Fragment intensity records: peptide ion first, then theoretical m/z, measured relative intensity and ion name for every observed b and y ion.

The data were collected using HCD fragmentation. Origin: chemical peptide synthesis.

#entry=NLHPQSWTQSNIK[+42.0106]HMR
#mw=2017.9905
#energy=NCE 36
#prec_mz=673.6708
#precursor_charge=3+
   Ion m/z     I(rel) annotation
================================
   175.119         40         y1
   222.113          5      y3 2+
   228.134          7         b2
   306.159         42         y2
   307.166          7      y4 2+
   363.708          6      y5 2+
   365.193         82         b3
   432.212          4      b7 2+
   443.218         65         y3
   464.245          4      y7 2+
   528.274          4      y8 2+
   578.798          5      y9 2+
   590.305         16         b5
   613.324        100         y4
   677.337         29         b6
   726.408         49         y5
   779.383          7     y12 2+
   827.910         27     y13 2+
   840.451         49         y6
   863.416         19         b7
   927.483         97         y7
   964.464         13         b8
  1055.542         46         y8
  1156.589         41         y9
  1293.597          5        b11
  1342.668          7        y10
  1429.700         32        y11

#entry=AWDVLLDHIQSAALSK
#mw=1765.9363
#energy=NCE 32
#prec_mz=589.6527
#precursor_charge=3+
   Ion m/z     I(rel) annotation
================================
   147.113         12         y1
   234.145         34         y2
   258.124         58         b2
   347.229         12         y3
   373.151         37         b3
   418.266          6         y4
   472.219          4         b4
   477.772         21      y9 2+
   489.303          3         y5
   535.285         17     y10 2+
   576.335         12         y6
   591.828         30     y11 2+
   648.370         57     y12 2+
   697.904         33     y13 2+
   704.394         19         y7
   755.417        100     y14 2+
   817.478         16         y8
   848.457          4     y15 2+
   954.537         10         y9
  1069.564         17        y10
  1182.648          8        y11
  1295.732          2        y12

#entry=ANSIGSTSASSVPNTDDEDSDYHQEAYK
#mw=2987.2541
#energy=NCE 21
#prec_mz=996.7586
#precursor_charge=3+
   Ion m/z     I(rel) annotation
================================
   147.113          1         y1
   186.087          5         b2
   273.119         12         b3
   310.176          1         y2
   381.213          1         y3
   386.203          7         b4
   443.225          3         b5
   469.722          1      y7 2+
   510.256          1         y4
   530.257          2         b6
   570.751          2      y9 2+
   631.305          2         b7
   638.314          1         y5
   692.786          1     y11 2+
   718.337          3         b8
   750.300          2     y12 2+
   775.373          1         y6
   789.374          3         b9
   807.813          2     y13 2+
   876.406          3        b10
   915.358          2     y15 2+
   938.437          2         y7
   963.438          2        b11
   963.885        100     y16 2+
  1013.419         14     y17 2+
  1056.935         14     y18 2+
  1062.506          7        b12
  1100.451         28     y19 2+
  1135.970         19     y20 2+
  1140.496          2         y9
  1179.486         25     y21 2+
  1230.010         17     y22 2+
  1255.523          2        y10
  1273.526         11     y23 2+
  1302.036         52     y24 2+
  1358.578          4     y25 2+
  1402.094          4     y26 2+
  1499.592          1        y12
  1926.762          4        y16

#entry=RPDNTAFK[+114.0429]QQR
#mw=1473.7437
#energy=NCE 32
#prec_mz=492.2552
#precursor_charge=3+
   Ion m/z     I(rel) annotation
================================
   175.119         16         y1
   216.122          2      y3 2+
   242.119          1      b4 2+
   254.161          7         b2
   292.643         10      b5 2+
   303.178         23         y2
   328.162          3      b6 2+
   337.191         10      y4 2+
   369.188         18         b3
   410.725         19      y5 2+
   431.236         69         y3
   446.243          2      y6 2+
   483.231         33         b4
   522.765          2      b8 2+
   584.279         66         b5
   655.316         67         b6
   673.374         67         y4
   802.384         29         b7
   820.442        100         y5
   891.480         14         y6
   992.527          1         y7
  1044.522          3         b8

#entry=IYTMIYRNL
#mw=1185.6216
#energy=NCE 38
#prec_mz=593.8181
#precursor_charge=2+
   Ion m/z     I(rel) annotation
================================
   132.102          6         y1
   277.155         23         b2
   378.202          9         b3
   402.246          6         y3
   565.309         48         y4
   678.393         46         y5
   809.434         43         y6
   910.482        100         y7
  1055.534         14         b8
  1073.545         21         y8

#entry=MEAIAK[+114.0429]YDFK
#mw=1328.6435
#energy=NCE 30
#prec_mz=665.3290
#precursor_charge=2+
   Ion m/z     I(rel) annotation
================================
   147.113         15         y1
   261.090         88         b2
   294.181         32         y2
   332.127         99         b3
   409.208         14         y3
   443.227          4      y6 2+
   445.212          9         b4
   499.769          5      y7 2+
   535.287          8      y8 2+
   572.271         25         y4
   592.276          9      b9 2+
   599.809          8      y9 2+
   758.387          4         b6
   814.409         33         y5
   885.446        100         y6
   998.531         32         y7
  1069.568         60         y8
  1198.610         11         y9

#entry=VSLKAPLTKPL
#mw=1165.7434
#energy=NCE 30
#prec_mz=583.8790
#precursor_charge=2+
   Ion m/z     I(rel) annotation
================================
   132.102          5         y1
   187.108          4         b2
   229.155        100         y2
   357.250          4         y3
   428.287          5         b4
   434.287          3      y8 2+
   458.297          1         y4
   490.829          2      y9 2+
   499.324         15         b5
   518.332          3     b10 2+
   534.345          4     y10 2+
   668.434         11         y6
   709.461          3         b7
   739.471          8         y7
   810.508          7         b8
   938.603         16         b9

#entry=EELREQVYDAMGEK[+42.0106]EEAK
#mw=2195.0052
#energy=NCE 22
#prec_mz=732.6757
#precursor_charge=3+
   Ion m/z     I(rel) annotation
================================
   147.113          6         y1
   218.150          6         y2
   442.727          9      b7 2+
   476.235          6         y4
   482.226         12      y8 2+
   524.259         10      b8 2+
   581.772         27      b9 2+
   617.291         39     b10 2+
   646.341         11         y5
   682.811         12     b11 2+
   775.383         11         y6
   832.405        100         y7
   884.447         12         b7
   963.445         33         y8
  1034.482         11         y9
  1149.509         11        y10
  1233.575         23        b10

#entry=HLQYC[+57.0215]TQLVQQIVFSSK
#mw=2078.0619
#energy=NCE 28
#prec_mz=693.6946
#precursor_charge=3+
   Ion m/z     I(rel) annotation
================================
   147.113          8         y1
   234.145         14         y2
   251.150          3         b2
   321.177         25         y3
   351.655          8      b5 2+
   379.209         10         b3
   402.179         15      b6 2+
   466.208         19      b7 2+
   468.245         49         y4
   468.761          7      y8 2+
   522.750         35      b8 2+
   542.272         14         b4
   567.314         37         y5
   572.284         12      b9 2+
   636.314          3     b10 2+
   680.398         34         y6
   700.343         14     b11 2+
   702.303         30         b5
   756.885         12     b12 2+
   803.350         13         b6
   808.456         46         y7
   931.409         84         b7
   936.515        100         y8
  1035.583         47         y9
  1044.493         68         b8
  1143.562         33         b9
  1148.667         17        y10
  1271.620          3        b10

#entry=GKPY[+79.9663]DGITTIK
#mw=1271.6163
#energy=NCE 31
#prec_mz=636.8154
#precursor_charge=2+
   Ion m/z     I(rel) annotation
================================
   147.113          4         y1
   186.124          8         b2
   260.197          2         y2
   361.245          1         y3
   462.292          2         y4
   544.257        100      y9 2+
   608.305          1     y10 2+
   632.398          3         y6
   747.425          2         y7
   990.454          2         y8
  1087.507         19         y9

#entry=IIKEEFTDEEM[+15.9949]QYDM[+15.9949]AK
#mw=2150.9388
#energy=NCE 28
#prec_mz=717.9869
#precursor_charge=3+
   Ion m/z     I(rel) annotation
================================
   147.113         17         y1
   218.150         24         y2
   227.175         29         b2
   355.270          5         b3
   365.185         32         y3
   386.171          5      y6 2+
   459.688         29      y7 2+
   480.212         75         y4
   484.313         16         b4
   488.753          9      b8 2+
   524.210          6      y8 2+
   553.274          6      b9 2+
   613.356         18         b5
   617.796          9     b10 2+
   643.276        100         y5
   691.313         18     b11 2+
   696.768          3     y11 2+
   760.424         24         b6
   770.303          3     y12 2+
   771.334         74         y6
   918.370         52         y7
   963.393         24     y15 2+
   976.499         23         b8
  1019.935          5     y16 2+
  1047.412         20         y8
  1105.541         21         b9
  1176.455         10         y9
  1234.584         16        b10
  1291.482          6        y10
  1381.619          5        b11
  1392.529          3        y11
  1539.598          3        y12

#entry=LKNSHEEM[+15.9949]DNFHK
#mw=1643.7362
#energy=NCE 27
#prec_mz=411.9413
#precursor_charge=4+
   Ion m/z     I(rel) annotation
================================
   142.589          1      y2 2+
   147.113         24         y1
   216.124          8      y3 2+
   242.186          9         b2
   273.145         24      y4 2+
   280.140          4      b7 3+
   284.172         24         y2
   290.664          9      b5 2+
   329.152          5      b8 3+
   330.659          2      y5 2+
   355.185          7      b6 2+
   356.229          2         b3
   401.501         10      y9 3+
   404.176          7      y6 2+
   419.706         39      b7 2+
   430.512          9     y10 3+
   431.240         40         y3
   468.526         47     y11 3+
   468.698          2      y7 2+
   493.224         16      b8 2+
   500.217         13     b12 3+
   511.225        100     y12 3+
   533.219         13      y8 2+
   545.283         14         y4
   550.737         19      b9 2+
   580.320          3         b5
   601.748         15      y9 2+
   607.759          9     b10 2+
   645.264         14     y10 2+
   660.310         14         y5
   702.286         29     y11 2+
   807.345          6         y6
   936.388          2         y7
  1065.431          2         y8